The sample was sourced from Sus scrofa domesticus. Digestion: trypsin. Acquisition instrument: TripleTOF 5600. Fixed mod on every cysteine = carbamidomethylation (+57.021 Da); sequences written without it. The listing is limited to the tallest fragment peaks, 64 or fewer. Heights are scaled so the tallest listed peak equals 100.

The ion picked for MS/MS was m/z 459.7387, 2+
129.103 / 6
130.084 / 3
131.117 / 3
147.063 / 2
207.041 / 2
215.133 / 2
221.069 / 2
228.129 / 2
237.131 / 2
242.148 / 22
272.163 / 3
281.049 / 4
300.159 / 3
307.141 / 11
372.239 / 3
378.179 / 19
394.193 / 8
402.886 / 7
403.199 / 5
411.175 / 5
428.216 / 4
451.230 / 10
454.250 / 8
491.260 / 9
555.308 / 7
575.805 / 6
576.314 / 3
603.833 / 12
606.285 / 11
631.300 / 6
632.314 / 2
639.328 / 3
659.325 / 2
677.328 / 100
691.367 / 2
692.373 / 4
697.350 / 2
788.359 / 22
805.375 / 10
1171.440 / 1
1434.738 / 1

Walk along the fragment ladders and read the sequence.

Precursor record: m/z 459.7387 | charge 2+ | neutral mass 917.463 Da.

Here is the y series, read from the C-terminus and starting from water plus a proton (19.018):
y2 307.141: +288.123 = maybe C(+57.02) + K; order not shown
y3 378.179: +71.038 = A
y4 491.260: +113.081 = L/I
y5 606.285: +115.025 = D
y6 677.328: +71.043 = A
y7 805.375: +128.047 = Q
What remains between the final y ion and the whole peptide (MH+)? 113.10 = L/I

b series | from N-terminus | start H+ (1.007):
b2 242.148: +241.141 = maybe L/I + Q; order not shown
b(n) 428.216: +186.068 = maybe W, or A + D, or E + G; order not shown

What the steps support is LQADLA<288.123>; they leave the rest open. I and L are not distinguished.

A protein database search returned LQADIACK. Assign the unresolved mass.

C[Carbamidomethyl]K weighs 288.126, for the gap of 288.123.
Calculated mass 917.464 Da; observed 917.463 Da.

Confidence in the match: 99%
Fragment ions:
- 130.084: y1-NH3
- 242.148: b2
- 307.141: y2
- 378.179: y3
- 394.193: y7-H2O 2+
- 403.199: y7 2+
- 428.216: b4
- 451.230: p-NH3 2+
- 491.260: y4
- 606.285: y5
- 659.325: y6-H2O
- 677.328: y6
- 788.359: y7-NH3
- 805.375: y7